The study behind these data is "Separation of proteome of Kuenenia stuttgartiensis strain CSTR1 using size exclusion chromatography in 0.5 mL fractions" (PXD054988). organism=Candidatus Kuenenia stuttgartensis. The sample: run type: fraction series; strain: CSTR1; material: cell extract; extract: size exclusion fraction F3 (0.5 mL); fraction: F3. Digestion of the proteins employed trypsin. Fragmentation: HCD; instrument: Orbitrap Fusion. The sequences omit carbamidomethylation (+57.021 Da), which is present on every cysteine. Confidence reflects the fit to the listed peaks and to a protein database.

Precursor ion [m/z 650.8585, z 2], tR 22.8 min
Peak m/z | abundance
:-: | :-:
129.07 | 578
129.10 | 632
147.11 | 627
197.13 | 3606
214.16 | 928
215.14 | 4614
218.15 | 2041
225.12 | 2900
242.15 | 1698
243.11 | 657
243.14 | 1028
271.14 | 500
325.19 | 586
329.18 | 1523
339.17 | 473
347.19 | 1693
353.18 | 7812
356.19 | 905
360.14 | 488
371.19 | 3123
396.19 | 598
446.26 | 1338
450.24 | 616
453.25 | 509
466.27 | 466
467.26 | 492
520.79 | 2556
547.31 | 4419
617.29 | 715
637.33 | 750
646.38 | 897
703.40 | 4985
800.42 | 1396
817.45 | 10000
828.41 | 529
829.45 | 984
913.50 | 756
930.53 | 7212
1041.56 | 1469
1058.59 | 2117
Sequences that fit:
- ELQINGVTVEAK	confident, 99%
Mods: none | Calculated monoisotopic mass: 1299.7034 Da | Precursor error: -0.8 ppm | Bond coverage: 10 of 11 | Precursor neutral mass: 1299.702 Da | Residues whose order the peaks leave open: E1-L2
What each peak is: 147.11 y1; 218.15 y2; 347.19 y3; 446.26 y4; 547.31 y5; 646.38 y6; 703.40 y7; 817.45 y8; 930.53 y9; 1058.59 y10; 243.14 b2; 371.19 b3; 129.10 y1-H2O; 329.18 y3-H2O; 800.42 y8-NH3; 913.50 y9-NH3; 1041.56 y10-NH3; 520.79 y10-H2O(2+); 225.12 b2-H2O; 353.18 b3-H2O; 466.27 b4-H2O; 637.33 b6-H2O; 215.14 a2; 214.16 int(LQ-CO); 242.15 int(LQ); 271.14 int(NGV); 356.19 int(QIN)